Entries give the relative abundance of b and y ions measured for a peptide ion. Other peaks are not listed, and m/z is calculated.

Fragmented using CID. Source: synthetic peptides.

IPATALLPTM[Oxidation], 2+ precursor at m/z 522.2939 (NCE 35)
[364.154, 100] <y3>|[680.434, 91] <b7>|[567.350, 26] <b6>|[477.238, 24] <y4>|[878.535, 14] <b9>|[166.053, 7] <y1>|[454.266, 4] <b5>|[590.322, 3] <y5>|
[267.101, 2] <y2>|[777.487, 2] <b8>|[211.144, 2] <b2>|[661.359, 2] <y6>|[383.229, 1] <b4>|[282.181, 1] <b3>|[762.407, 1] <y7>|[833.444, 1] <y8>|
[930.496, 1] <y9>

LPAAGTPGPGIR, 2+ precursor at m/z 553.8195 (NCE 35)
[497.277, 100] <y11++>|[596.352, 90] <y6>|[754.421, 50] <y8>|[896.495, 37] <y10>|[825.458, 25] <y9>|[511.287, 23] <b6>|[697.399, 14] <y7>|[353.218, 12] <b4>|
[282.181, 8] <b3>|[211.144, 7] <b2>|[410.240, 6] <b5>|[499.299, 4] <y5>|[932.520, 3] <b11>|[442.277, 3] <y4>|[448.751, 2] <y10++>|[993.548, 2] <y11>|
[665.362, 1] <b8>|[298.679, 1] <y6++>|[175.119, 1] <y1>|[819.436, 1] <b10>|[608.340, 1] <b7>|[288.203, 1] <y2>|[345.224, 1] <y3>|[413.233, 1] <y9++>|
[762.414, 1] <b9>

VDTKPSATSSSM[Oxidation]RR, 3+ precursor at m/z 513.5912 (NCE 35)
[662.836, 100] <y12++>|[612.312, 37] <y11++>|[720.349, 28] <y13++>|[499.738, 9] <y9++>|[215.103, 8] <b2>|[316.150, 5] <b3>|[682.827, 5] <b13++>|[283.147, 2] <y4++>|
[175.119, 2] <y1>|[444.227, 2] <b9++>|[444.245, 2] <b4>|[478.255, 2] <y3>|[456.222, 2] <y8++>|[531.259, 1] <b11++>|[699.367, 1] <b7>|[271.153, 1] <b5++>|
[541.298, 1] <b5>|[800.415, 1] <b8>|[565.287, 1] <y4>|[400.711, 1] <b8++>|[331.220, 1] <y2>|[370.179, 1] <y6++>|[887.447, 1] <b9>|[652.320, 1] <y5>|
[628.330, 1] <b6>|[314.669, 1] <b6++>|[739.352, 1] <y6>|[840.399, 1] <y7>|[166.114, 1] <y2++>|[326.663, 1] <y5++>|[974.479, 1] <b10>|[1095.521, 1] <y10>|
[350.187, 1] <b7++>|[222.626, 1] <b4++>|[911.436, 1] <y8>|[1208.546, 1] <b12>|[998.468, 1] <y9>|[1061.511, 1] <b11>

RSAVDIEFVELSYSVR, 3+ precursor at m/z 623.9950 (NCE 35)
[573.793, 100] <b10++>|[614.814, 95] <y10++>|[673.851, 84] <b12++>|[524.283, 83] <y4>|[611.315, 75] <y5>|[798.899, 72] <b14++>|[509.272, 53] <b9++>|[361.219, 35] <y3>|
[853.441, 34] <y7>|[724.399, 34] <y6>|[550.293, 27] <y9++>|[918.468, 20] <b8>|[274.187, 19] <y2>|[755.383, 19] <b13++>|[771.400, 18] <b7>|[813.922, 17] <y14++>|
[459.738, 15] <b8++>|[630.335, 14] <b11++>|[1146.579, 11] <b10>|[1017.536, 10] <b9>|[848.433, 10] <b15++>|[476.759, 9] <y8++>|[427.224, 7] <y7++>|[778.404, 7] <y13++>|
[952.510, 7] <y8>|[642.357, 6] <b6>|[857.438, 6] <y15++>|[671.356, 6] <y11++>|[529.273, 5] <b5>|[728.870, 5] <y12++>|[414.246, 4] <b4>|[1099.578, 4] <y9>|
[244.140, 3] <b2>|[386.203, 3] <b7++>|[315.178, 2] <b3>|[265.140, 1] <b5++>|[306.161, 1] <y5++>|[1259.663, 1] <b11>|[175.119, 1] <y1>|[181.113, 1] <y3++>|
[1346.695, 1] <b12>|[1555.800, 1] <y13>|[1341.705, 1] <y11>|[1509.758, 1] <b13>

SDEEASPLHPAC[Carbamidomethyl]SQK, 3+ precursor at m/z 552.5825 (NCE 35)
[598.298, 100] <y11++>|[662.819, 99] <y12++>|[727.341, 98] <y13++>|[519.263, 94] <y9++>|[562.779, 91] <y10++>|[532.189, 51] <b5>|[532.238, 51] <b10++>|[461.151, 31] <b4>|
[483.712, 27] <b9++>|[690.324, 19] <y6>|[203.066, 19] <b2>|[332.109, 12] <b3>|[755.317, 9] <b14++>|[691.288, 8] <b13++>|[619.221, 7] <b6>|[345.666, 7] <y6++>|
[522.234, 6] <y4>|[470.737, 5] <y8++>|[966.416, 4] <b9>|[716.273, 4] <b7>|[827.383, 3] <y7>|[593.271, 3] <y5>|[647.772, 3] <b12++>|[940.467, 2] <y8>|
[784.854, 2] <y14++>|[275.171, 1] <y2>|[297.139, 1] <y5++>|[829.357, 1] <b8>